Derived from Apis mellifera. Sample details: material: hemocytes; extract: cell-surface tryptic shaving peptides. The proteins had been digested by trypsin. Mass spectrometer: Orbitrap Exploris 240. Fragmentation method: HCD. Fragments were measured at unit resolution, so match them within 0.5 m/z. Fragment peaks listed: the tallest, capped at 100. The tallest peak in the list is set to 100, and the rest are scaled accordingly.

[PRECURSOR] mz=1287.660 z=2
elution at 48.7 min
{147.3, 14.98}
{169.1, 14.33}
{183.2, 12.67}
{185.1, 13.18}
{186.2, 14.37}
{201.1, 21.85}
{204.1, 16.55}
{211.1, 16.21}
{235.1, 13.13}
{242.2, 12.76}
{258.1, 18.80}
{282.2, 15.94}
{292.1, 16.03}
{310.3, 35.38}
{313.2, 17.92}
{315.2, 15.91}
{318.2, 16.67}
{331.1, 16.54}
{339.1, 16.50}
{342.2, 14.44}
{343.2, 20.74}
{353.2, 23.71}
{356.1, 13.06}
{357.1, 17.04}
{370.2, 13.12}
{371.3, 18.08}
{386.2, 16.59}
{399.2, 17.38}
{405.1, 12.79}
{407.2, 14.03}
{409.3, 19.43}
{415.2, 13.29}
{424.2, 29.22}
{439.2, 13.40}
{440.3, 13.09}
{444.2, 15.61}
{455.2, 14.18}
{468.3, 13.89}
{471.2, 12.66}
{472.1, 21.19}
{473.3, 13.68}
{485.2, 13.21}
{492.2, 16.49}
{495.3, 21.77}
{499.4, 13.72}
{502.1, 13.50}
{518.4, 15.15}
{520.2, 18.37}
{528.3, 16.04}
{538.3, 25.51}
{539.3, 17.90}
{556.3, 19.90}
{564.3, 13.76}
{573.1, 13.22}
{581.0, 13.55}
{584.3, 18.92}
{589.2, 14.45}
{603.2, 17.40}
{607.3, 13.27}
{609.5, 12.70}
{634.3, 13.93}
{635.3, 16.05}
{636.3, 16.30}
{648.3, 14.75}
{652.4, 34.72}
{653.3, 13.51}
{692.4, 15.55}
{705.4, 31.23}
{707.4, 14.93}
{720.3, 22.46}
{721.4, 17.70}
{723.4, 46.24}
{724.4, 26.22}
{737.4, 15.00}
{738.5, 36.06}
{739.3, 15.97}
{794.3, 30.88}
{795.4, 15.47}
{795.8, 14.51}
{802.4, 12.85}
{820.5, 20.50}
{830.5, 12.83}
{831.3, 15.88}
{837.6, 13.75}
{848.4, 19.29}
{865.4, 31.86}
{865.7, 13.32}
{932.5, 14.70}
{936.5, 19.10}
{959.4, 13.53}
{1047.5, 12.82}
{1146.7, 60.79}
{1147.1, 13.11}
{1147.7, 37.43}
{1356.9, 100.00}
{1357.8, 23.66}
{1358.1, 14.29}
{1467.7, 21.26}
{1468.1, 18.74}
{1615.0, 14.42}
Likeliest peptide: LSLGM[+15.9949]SDQLEQPLPLAAAANEVYK
P(correct): 99%
PTMs: oxidation on M5 | Theoretical neutral mass: 2573.3047 Da | Matched intensity: 39% | Bonds covered: 16 of 23 | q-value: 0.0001 | Protein: Cytokine-like nuclear factor N-PAC (LOC550663, A0A7M7TFK2) | Protein positions: 459-482 | Measured neutral mass: 2573.305 Da
Peak identities:
- y13, 1356.9
- y11, 1146.7
- y6, 723.4
- y2, 310.3
- y5, 652.4
- y8, 865.4
- y6-H2O, 705.4
- y7, 794.3
- y6 iso1, 724.4
- y4, 538.3
- b4-H2O, 353.2
- y13 iso1, 1357.8
- b7, 720.3
- b2, 201.1
- a4, 343.2
- a8, 820.5
- y3, 409.3
- b8, 848.4
- y9, 936.5
- b4, 371.3
- b8-NH3, 831.3
- a7, 692.4
- y7 iso1, 795.4
- b5, 518.4
- y1, 147.3
- y5 iso1, 653.3
- b8-H2O, 830.5
- b2-H2O, 183.2